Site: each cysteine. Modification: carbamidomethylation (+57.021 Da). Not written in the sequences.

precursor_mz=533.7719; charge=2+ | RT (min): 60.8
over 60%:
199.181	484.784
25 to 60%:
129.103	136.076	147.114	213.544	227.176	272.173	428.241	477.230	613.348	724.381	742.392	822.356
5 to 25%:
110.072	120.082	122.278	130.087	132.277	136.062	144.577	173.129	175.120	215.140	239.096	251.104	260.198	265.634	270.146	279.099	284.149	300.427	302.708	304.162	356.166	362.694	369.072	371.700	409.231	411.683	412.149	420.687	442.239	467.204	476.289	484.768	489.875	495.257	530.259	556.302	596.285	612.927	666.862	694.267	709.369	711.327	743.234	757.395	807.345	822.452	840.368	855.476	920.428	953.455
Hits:
  LLEHS[Phospho]FIK, 0.99
Modifications: phosphorylation on S5
Calculated monoisotopic mass: 1065.5260 Da
Source protein: Dual specificity mitogen-activated protein kinase kinase 7 (MAP2K7, O14733)
Position in protein: 374-381
Organism: Homo sapiens
Residues whose order the peaks leave open: H4-F6
Ion assignments:
H immonium	110.072
F immonium	120.082
y1-H2O	129.103
y1-NH3	130.087
y1	147.114
a2	199.181
b2	227.176
y2	260.198
y5++	356.166
y6-H3PO4++	371.700
y6-H2O++	411.683
y6++	420.687
y7-H3PO4++	428.241
y4-H3PO4	476.289
y7++	477.230
prec-H3PO4++	484.784
y5-H3PO4	613.348
b6-H3PO4	709.369
y5	711.327
y6-H3PO4	742.392
b6	807.345
y6-H2O	822.356
b7-H3PO4	822.452
y6	840.368
y7-H3PO4	855.476
b7	920.428
y7	953.455

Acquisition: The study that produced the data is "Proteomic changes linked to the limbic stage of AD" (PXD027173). Sample from Homo sapiens. Experimental condition: material: brain tissue, perirhinal cortex; clinical group: Alzheimer's disease (Braak stage III-IV); extract: Fe(III)-IMAC phosphopeptide enrichment. Proteins were proteolysed with trypsin. How were the spectra acquired? On Q Exactive HF, using HCD.